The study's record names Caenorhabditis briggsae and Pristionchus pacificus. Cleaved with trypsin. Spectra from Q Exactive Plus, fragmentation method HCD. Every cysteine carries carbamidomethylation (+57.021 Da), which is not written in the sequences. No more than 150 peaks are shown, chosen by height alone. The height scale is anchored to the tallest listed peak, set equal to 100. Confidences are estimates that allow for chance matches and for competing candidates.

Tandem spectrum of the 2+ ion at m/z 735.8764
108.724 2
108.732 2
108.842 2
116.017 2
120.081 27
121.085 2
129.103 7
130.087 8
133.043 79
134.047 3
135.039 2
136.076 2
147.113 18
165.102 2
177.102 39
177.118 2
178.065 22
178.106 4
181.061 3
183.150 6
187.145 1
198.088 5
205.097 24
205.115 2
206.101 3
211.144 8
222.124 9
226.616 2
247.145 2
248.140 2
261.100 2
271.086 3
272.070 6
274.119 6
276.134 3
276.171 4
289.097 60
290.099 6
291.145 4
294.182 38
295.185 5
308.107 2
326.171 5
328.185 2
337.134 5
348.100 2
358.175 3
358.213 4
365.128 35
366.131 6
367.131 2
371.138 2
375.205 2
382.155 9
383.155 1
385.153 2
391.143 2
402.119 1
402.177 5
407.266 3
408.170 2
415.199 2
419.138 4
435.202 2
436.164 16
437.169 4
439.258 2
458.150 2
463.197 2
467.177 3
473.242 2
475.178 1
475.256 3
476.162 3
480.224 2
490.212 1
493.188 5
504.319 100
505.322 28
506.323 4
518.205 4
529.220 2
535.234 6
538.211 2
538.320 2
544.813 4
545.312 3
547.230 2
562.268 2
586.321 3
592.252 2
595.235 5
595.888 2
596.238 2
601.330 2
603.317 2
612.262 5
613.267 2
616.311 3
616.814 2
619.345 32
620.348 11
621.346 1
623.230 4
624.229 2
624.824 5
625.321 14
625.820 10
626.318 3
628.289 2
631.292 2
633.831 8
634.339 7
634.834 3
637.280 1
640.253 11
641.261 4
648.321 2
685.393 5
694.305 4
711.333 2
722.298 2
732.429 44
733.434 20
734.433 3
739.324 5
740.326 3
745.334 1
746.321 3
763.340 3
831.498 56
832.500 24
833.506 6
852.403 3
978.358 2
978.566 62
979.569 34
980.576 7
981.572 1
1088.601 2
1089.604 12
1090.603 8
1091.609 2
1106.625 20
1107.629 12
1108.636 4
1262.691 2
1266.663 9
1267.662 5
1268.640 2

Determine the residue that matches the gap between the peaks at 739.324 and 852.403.
Observed 113.079, residue mass 113.084, matched to leucine or isoleucine (L/I).

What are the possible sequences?
GFCQFVLDPIFK, firm, 99%

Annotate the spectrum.
y1 = 147.113, y2 = 294.182, y3 = 407.266, y4 = 504.319, y5 = 619.345, y6 = 732.429, y7 = 831.498, y8 = 978.566, y9 = 1106.625, y10 = 1266.663, y10++ = 633.831, b2 = 205.097, b3 = 365.128, b4 = 493.188, b5 = 640.253, b6 = 739.324, b7 = 852.403, y1-H2O = 129.103, y1-NH3 = 130.087, y2-H2O = 276.171, y5-H2O = 601.330, y9-NH3 = 1089.604, y9-H2O++ = 544.813, y10-H2O++ = 624.824, y10-NH3++ = 625.321, b4-H2O = 475.178, b4-NH3 = 476.162, b5-NH3 = 623.230, b6-NH3 = 722.298, a2 = 177.102, a3 = 337.134, a5 = 612.262, a6 = 711.333, int. PI-CO = 183.150, int. PI = 211.144, int. FV = 247.145, int. QF-CO = 248.140, int. CQ-CO = 261.100, int. QF = 276.134, int. CQ = 289.097, int. FC = 308.107, int. LDP = 326.171, int. VLD = 328.185, int. PIF = 358.213, int. QFV = 375.205, int. FCQ = 436.164, int. LDPI = 439.258, int. DPIF = 473.242, int. FVLD = 475.256, int. CQFV = 535.234, Imm-F = 120.081, Imm-C(cam) = 133.043, Imm-F isotope = 121.085, Imm-C(cam) isotope = 134.047, a2 isotope = 178.106, b2 isotope = 206.101, int. CQ isotope = 290.099, y2 isotope = 295.185, b3 isotope = 366.131, b3 2nd isotope = 367.131, int. FCQ isotope = 437.169, y4 isotope = 505.322, y4 2nd isotope = 506.323, y9-H2O++ isotope = 545.312, a5 isotope = 613.267, y5 isotope = 620.348, y5 2nd isotope = 621.346, b5-NH3 isotope = 624.229, y10-NH3++ isotope = 625.820, y10-NH3++ 2nd isotope = 626.318, b5 isotope = 641.261, y6 isotope = 733.434, y6 2nd isotope = 734.433, b6 isotope = 740.326, y7 isotope = 832.500, y7 2nd isotope = 833.506, y8 isotope = 979.569, y8 2nd isotope = 980.576, y8 3rd isotope = 981.572, y9-NH3 isotope = 1090.603, y9-NH3 2nd isotope = 1091.609, y9 isotope = 1107.629, y9 2nd isotope = 1108.636, y10 isotope = 1267.662

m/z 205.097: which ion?
The peak at m/z 205.097 is the ion b2, which here means the first 2 residues (GF), charge 1+.